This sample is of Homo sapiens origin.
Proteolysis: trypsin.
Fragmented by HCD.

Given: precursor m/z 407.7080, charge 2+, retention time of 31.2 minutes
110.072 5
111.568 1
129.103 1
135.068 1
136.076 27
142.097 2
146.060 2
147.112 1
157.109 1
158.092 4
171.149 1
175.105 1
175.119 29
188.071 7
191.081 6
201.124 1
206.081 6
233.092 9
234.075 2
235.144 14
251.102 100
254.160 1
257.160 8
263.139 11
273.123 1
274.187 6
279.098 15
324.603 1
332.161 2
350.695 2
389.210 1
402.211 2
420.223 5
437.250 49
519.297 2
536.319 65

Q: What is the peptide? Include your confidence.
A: DYVYVR
ID confidence: fairly confident

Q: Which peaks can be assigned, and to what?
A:
136.076 → immonium Y
157.109 → y1-H2O
158.092 → y1-NH3
175.119 → y1
235.144 → int(YV-CO)
251.102 → a2
257.160 → y2-NH3
263.139 → int(YV)
274.187 → y2
279.098 → b2
420.223 → y3-NH3
437.250 → y3
519.297 → y4-NH3
536.319 → y4

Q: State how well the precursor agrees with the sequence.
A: That is an error of -0.8 ppm, since the calculated m/z is 407.7083.

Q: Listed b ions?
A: b2.